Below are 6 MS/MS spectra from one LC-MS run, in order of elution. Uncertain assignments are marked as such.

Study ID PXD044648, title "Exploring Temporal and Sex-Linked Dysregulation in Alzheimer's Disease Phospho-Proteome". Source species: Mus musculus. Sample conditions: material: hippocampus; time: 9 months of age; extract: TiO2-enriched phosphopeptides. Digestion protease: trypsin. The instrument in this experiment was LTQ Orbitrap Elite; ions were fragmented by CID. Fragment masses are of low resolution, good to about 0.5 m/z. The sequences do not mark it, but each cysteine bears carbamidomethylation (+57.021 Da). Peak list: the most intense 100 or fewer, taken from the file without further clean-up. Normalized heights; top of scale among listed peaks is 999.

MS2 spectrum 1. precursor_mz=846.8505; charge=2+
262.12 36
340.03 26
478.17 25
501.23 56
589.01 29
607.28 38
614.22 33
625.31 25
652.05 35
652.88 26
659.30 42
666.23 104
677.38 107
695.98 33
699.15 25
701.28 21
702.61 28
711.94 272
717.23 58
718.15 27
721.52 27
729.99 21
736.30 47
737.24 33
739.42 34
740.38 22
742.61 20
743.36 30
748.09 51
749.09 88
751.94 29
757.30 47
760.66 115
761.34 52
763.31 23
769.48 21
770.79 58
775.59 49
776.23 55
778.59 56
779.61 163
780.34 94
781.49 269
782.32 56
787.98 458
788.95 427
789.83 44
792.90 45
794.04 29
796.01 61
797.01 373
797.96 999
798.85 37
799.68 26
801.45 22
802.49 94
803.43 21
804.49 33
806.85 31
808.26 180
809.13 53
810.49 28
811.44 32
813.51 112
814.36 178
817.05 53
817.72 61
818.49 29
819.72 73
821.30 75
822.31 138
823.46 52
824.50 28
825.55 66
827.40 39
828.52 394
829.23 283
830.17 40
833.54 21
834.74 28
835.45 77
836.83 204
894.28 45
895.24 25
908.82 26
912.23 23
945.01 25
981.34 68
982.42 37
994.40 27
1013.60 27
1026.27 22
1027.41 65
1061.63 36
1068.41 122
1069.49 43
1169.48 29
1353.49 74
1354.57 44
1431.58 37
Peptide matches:
1. TAS[Phospho]PSTSSIDSTTDSR | strong
2. T[Phospho]ASPSTSSIDSTTDSR | very weak
Too few site-determining ions to place the modification firmly.
Calculated monoisotopic mass: 1691.6887 Da
Precursor mass error: -1.3 ppm
Residues whose order the peaks leave open: T1-A2, P4-S5, S8-I9, S11-T12, T13-D14, S15-R16
Ions assigned (first sequence): 262.12 y2; 340.03 b3; 478.17 y4; 607.28 b6-H2O; 614.22 b7-H3PO4; 666.23 y6; 677.38 y13++; 701.28 b8-H3PO4; 711.94 y14-H3PO4++ or b7; 760.66 y14++; 763.31 y7-H2O; 781.49 y7; 782.32 y7 M+1; 797.96 prec-H3PO4++; 814.36 b9-H3PO4; 912.23 b9; 981.34 y9; 982.42 y9 M+1; 1027.41 b10; 1068.41 y10; 1069.49 y10 M+1; 1169.48 y11; 1353.49 y13; 1354.57 y13 M+1; 1431.58 b14

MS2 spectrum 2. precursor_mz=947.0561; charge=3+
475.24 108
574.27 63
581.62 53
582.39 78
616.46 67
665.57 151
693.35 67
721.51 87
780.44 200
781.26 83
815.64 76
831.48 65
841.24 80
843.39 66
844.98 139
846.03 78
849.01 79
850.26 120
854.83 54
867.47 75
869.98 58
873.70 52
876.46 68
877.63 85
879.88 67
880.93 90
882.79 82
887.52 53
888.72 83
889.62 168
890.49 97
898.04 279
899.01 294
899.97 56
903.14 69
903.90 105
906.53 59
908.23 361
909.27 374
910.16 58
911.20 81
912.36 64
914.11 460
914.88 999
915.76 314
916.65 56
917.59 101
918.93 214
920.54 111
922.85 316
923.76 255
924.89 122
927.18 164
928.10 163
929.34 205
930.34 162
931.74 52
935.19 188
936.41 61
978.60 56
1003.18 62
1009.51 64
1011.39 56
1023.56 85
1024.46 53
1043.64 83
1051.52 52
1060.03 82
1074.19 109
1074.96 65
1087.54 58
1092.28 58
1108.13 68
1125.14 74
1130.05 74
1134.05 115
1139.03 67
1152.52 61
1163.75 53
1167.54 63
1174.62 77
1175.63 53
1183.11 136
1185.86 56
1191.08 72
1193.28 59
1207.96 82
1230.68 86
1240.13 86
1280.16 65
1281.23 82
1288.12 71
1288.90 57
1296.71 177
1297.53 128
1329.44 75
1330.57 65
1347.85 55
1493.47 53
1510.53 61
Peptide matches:
1. DVM[Oxidation]SDETNNEETES[Phospho]PSQEFVNITK | strong
Calculated monoisotopic mass: 2838.1427 Da
Precursor mass error: +1.3 ppm
Residues whose order the peaks leave open: D1-E6, T12-E13, S14-S16, N21-I22, T23-K24
Ions assigned: 475.24 y4; 574.27 y5; 616.46 y11-H3PO4++; 665.57 y11++; 693.35 b6; 721.51 y6; 780.44 y13++; 844.98 y14++; 850.26 y7; 882.79 b16-H3PO4++; 908.23 b8; 909.27 y15++; 914.88 prec-H3PO4+++; 917.59 y16-H3PO4++; 978.60 y8; 1023.56 y17++; 1060.03 b18++; 1074.19 y18++; 1183.11 b20++; 1296.71 b22++; 1510.53 b13

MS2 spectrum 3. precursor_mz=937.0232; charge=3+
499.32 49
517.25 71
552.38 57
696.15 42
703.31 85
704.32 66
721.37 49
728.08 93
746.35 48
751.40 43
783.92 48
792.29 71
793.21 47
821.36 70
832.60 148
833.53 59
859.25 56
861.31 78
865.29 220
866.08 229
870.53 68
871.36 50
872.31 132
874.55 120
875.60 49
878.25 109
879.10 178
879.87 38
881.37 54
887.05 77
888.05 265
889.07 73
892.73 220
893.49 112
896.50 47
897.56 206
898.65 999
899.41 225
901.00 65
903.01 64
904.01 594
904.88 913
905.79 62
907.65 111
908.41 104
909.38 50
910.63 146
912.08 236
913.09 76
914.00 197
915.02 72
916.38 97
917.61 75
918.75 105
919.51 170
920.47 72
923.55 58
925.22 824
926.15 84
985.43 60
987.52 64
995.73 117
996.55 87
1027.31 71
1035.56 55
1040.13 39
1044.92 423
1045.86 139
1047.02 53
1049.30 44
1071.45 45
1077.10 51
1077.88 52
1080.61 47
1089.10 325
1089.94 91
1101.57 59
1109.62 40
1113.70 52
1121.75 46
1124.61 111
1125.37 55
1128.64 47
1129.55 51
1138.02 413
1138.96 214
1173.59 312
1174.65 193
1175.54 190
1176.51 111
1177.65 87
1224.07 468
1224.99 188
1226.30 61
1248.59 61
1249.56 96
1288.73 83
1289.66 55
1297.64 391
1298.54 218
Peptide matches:
1. NTFTAWS[Phospho]EEDS[Phospho]DYEIDDRDVNK | moderate
2. NTFTAWSEEDS[Phospho]DY[Phospho]EIDDRDVNK | very weak
3. NTFTAWS[Phospho]EEDSDY[Phospho]EIDDRDVNK | very weak
Too few site-determining ions to place the modification firmly.
Ions assigned (first sequence): 703.31 b6-H2O; 721.37 b6; 746.35 y6; 832.60 y13++; 861.31 y7; 904.01 prec-H3PO4+++; 918.75 b14++; 919.51 b8-H3PO4; 920.47 b8-H3PO4 M+1; 1044.92 y16++; 1089.10 y17-H3PO4++; 1124.61 y18-H3PO4++; 1138.02 y17++; 1173.59 y18++; 1224.07 y19++; 1249.56 y10-NH3; 1297.64 y20++

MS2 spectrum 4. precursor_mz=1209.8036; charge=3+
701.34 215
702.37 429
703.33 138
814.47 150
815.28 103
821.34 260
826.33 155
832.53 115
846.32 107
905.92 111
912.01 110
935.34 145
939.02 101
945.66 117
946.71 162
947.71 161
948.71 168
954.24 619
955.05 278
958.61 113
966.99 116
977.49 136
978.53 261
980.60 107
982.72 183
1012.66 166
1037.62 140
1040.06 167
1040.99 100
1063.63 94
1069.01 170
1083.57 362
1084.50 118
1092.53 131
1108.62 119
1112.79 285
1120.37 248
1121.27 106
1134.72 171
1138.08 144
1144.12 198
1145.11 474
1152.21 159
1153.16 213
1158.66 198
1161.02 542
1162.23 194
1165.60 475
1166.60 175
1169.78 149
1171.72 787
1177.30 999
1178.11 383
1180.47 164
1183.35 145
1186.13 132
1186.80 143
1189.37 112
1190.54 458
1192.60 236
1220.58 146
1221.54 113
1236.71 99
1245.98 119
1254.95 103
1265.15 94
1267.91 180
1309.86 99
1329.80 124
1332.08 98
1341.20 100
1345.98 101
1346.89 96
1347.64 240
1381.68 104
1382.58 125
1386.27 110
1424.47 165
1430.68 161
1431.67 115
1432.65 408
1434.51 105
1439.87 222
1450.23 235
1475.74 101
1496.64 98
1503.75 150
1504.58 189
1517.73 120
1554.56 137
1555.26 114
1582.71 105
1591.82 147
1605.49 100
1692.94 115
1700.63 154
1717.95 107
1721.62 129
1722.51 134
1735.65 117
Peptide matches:
1. GQTYATEWS[Phospho]DDESGNPFGGNEANGGANPFEDDAK | weak
2. GQTYATEWSDDES[Phospho]GNPFGGNEANGGANPFEDDAK | very weak
3. GQTYAT[Phospho]EWSDDESGNPFGGNEANGGANPFEDDAK | very weak
4. GQT[Phospho]YATEWSDDESGNPFGGNEANGGANPFEDDAK | very weak
Too few site-determining ions to place the modification firmly.
Ions assigned (first sequence): 821.34 y7; 935.34 y8; 954.24 y19++; 1063.63 y10; 1120.37 y11; 1121.27 y11 M+1; 1177.30 prec-H3PO4+++; 1345.98 y26++; 1434.51 y14; 1503.75 y28++; 1605.49 y16; 1721.62 b15 or y32++

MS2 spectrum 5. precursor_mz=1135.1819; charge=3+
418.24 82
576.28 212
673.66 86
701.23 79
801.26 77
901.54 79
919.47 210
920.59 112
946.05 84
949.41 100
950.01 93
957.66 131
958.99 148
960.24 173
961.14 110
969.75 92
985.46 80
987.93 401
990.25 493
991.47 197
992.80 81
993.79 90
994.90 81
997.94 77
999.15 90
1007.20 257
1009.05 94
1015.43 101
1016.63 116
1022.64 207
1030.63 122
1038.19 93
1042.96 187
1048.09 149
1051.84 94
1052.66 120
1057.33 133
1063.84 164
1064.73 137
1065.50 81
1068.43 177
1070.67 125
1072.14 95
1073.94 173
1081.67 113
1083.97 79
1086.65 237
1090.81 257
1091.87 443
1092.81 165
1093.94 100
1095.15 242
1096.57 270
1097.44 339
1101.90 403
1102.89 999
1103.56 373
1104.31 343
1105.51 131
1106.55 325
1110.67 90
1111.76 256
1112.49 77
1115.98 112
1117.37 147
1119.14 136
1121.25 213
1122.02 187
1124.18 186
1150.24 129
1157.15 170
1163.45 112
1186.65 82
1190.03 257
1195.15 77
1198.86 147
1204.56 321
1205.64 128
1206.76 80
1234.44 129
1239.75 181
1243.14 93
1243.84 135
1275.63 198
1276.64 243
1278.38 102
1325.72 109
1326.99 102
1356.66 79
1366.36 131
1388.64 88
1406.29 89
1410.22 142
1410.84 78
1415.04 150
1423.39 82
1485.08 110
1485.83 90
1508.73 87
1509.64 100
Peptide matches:
1. HLSNVS[Phospho]STGSIDMVDS[Phospho]PQLATLADEVSASLAK | very weak
2. HLS[Phospho]NVSSTGSIDMVDS[Phospho]PQLATLADEVSASLAK | very weak
3. HLSNVSS[Phospho]TGSIDMVDS[Phospho]PQLATLADEVSASLAK | very weak
4. HLSNVSST[Phospho]GSIDMVDS[Phospho]PQLATLADEVSASLAK | very weak
Too few site-determining ions to place the modification firmly.
Ions assigned (first sequence): 418.24 y4; 576.28 y6; 701.23 b6-NH3; 901.54 y9-H2O; 919.47 y9; 920.59 y9 M+1; 997.94 y19++; 1072.14 y21-H3PO4++; 1091.87 b20-H2O++ or b20-NH3++; 1102.89 prec-H3PO4+++; 1103.56 y11; 1121.25 y21++; 1163.45 b11; 1204.56 y12; 1205.64 y12 M+1; 1243.14 b23++; 1275.63 y13; 1388.64 y14; 1415.04 b26++

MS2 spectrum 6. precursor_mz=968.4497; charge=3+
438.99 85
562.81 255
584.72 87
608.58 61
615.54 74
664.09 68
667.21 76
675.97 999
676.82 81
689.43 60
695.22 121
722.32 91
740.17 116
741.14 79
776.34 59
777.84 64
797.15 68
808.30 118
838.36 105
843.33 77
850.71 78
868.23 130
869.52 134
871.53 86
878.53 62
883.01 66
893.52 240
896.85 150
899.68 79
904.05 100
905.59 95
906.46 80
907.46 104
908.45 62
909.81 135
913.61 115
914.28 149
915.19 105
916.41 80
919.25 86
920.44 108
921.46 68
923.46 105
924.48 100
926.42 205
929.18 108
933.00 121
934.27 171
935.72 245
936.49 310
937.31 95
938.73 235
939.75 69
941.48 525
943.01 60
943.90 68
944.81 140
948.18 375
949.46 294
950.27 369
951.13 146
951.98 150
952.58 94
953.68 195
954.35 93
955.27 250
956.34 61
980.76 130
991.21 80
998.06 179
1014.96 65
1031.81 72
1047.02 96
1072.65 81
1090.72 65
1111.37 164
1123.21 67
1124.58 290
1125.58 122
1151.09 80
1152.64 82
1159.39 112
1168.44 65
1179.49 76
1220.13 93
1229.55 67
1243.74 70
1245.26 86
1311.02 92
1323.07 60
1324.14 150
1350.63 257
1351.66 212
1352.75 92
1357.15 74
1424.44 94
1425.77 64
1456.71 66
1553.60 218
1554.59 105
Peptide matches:
1. ASS[Phospho]PPYGALEEELEPEPSAFSFLSLR | moderate
2. AS[Phospho]SPPYGALEEELEPEPSAFSFLSLR | very weak
Too few site-determining ions to place the modification firmly.
Ions assigned (first sequence): 562.81 y10++; 664.09 b13-H3PO4++; 675.97 y12++; 722.32 y6; 740.17 b7; 797.15 y14++; 869.52 y7; 923.46 y8-NH3; 926.42 y16++; 1047.02 y18++; 1111.37 y20++; 1124.58 y10; 1125.58 y10 M+1; 1324.14 y24-H3PO4++; 1350.63 y12; 1351.66 y12 M+1; 1424.44 b13; 1553.60 b14; 1554.59 b14 M+1